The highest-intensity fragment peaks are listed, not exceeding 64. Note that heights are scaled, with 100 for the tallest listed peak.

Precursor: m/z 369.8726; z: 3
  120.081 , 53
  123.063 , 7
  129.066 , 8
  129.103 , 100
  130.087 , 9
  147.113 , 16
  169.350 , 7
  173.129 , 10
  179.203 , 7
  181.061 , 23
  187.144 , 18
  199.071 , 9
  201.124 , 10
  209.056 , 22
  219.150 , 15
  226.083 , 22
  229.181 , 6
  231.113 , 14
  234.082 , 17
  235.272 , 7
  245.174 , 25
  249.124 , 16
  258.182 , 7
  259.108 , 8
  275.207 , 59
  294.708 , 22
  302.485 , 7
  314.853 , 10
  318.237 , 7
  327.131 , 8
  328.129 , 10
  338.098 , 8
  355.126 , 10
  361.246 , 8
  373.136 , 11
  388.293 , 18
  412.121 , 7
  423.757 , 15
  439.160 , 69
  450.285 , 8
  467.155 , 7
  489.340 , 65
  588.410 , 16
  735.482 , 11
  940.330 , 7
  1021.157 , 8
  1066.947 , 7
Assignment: ENEFVTLKK
Estimated probability: 50%
Also possible: ENEFVTIKK (prob. 50%)
Mass alone cannot separate the I and L versions.
Matched peaks for the leading candidate: y1 (147.113), y2 (275.207), y3 (388.293), y4 (489.340), y4++ (245.174), y5 (588.410), y5++ (294.708), y6 (735.482), b3 (373.136), y1-H2O (129.103), y1-NH3 (130.087), y2-NH3 (258.182), y7-H2O++ (423.757), b2-H2O (226.083), b3-H2O (355.126), internal VT-CO (173.129), internal VT (201.124), immonium F (120.081)

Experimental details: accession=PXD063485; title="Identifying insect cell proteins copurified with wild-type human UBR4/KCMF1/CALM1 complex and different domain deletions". Origin (species): Trichoplusia ni. Sample conditions: strain: High Five cells; material: purified recombinant human UBR4/KCMF1/CALM1 complex with copurified insect proteins; extract: HisTrap affinity and size-exclusion purification. Protease used: Asp-N. Fragment spectra were generated by HCD and measured on Orbitrap Exploris 480.